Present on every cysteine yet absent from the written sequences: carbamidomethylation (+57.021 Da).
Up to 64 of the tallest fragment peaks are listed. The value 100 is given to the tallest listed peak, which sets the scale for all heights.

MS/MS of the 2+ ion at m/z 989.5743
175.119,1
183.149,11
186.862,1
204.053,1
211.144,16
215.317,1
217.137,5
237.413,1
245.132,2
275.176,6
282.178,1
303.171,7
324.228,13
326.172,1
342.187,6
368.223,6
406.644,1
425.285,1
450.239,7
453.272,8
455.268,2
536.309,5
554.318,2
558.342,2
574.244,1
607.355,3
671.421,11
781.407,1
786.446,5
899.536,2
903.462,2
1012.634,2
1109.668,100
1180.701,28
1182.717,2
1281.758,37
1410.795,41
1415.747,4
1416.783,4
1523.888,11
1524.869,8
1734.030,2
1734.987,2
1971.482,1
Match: MLPLLETAPLLDLLQAAR, 99%
Monoisotopic mass: 1977.1333 Da; Explained intensity: 82%; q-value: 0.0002; Protein: Importin subunit beta-1 (LOC113493477, A0A7E5VG59); Location: 839-856; Species: Trichoplusia ni; Order taken from the database: M1-L2, L14-A17
Peak assignments: 175.12 = y1, 183.15 = internal LP-CO, 211.14 = internal LP, 217.14 = a2, 245.13 = b2, 324.23 = internal LPL, 342.19 = b3, 453.27 = internal PLLE, 455.27 = b4, 554.32 = internal PLLET, 558.34 = y5, 671.42 = y6, 786.45 = y7, 899.54 = y8, 1012.63 = y9, 1109.67 = y10, 1180.70 = y11, 1281.76 = y12, 1410.80 = y13, 1523.89 = y14, 1734.03 = y16

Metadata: Species listed for the study: Spodoptera frugiperda and Trichoplusia ni. Recorded for this sample: strain: High Five; material: cells; extract: tryptic peptides, high pH reversed-phase prefractionated; method: MaxQuant Andromeda peak list, HCD FTMS. Enzymatic digestion was performed using trypsin. Peaks come from MaxQuant's processed lists, in which most multiply charged fragments are given as 1+.